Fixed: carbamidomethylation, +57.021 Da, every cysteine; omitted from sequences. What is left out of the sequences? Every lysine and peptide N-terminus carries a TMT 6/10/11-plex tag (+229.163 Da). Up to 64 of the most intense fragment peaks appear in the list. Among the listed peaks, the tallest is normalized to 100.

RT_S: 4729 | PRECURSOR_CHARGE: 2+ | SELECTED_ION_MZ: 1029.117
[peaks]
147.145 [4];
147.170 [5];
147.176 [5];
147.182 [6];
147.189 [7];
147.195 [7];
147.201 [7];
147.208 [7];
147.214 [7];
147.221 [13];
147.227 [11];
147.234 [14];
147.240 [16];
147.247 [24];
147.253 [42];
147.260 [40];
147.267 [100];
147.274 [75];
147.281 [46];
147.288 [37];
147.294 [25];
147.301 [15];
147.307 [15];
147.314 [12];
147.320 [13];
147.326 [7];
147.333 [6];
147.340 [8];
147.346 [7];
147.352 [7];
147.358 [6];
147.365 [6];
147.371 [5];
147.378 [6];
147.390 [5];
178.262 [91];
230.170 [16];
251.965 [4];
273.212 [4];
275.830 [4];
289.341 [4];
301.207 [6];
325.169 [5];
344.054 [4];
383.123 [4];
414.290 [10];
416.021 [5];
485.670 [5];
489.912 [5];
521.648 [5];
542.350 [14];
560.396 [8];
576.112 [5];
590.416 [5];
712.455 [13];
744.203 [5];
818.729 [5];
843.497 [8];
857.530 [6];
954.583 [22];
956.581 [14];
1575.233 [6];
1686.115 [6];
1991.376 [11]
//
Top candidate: ALQLGMLFPPAEALK, fairly high
Modifications: only the fixed ones; Chemical formula: C91[13C]8H163N19[15N]2O23S; Explained intensity: 13%; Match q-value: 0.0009; Precursor neutral mass: 2056.219 Da; Order not shown by the fragments: L4-G5, P10-E12, A13-K15
Fragment assignments:
- 230.170: intact tag
- 273.212: a1
- 301.207: b1
- 414.290: b2
- 542.350: b3
- 560.396: y3
- 712.455: b5
- 843.497: b6
- 857.530: y6
- 954.583: y7
- 956.581: b7

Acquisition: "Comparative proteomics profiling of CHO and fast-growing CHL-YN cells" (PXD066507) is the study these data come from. Organism(s): Cricetulus griseus. Conditions of this sample: tmt channels: CHO-K1-IgG cells, CHL-YN-IgG cells, lung tissue (triplicates); fraction: 23. The protein sample was treated with trypsin for digestion. Which instrument and fragmentation? Orbitrap Fusion Lumos and HCD.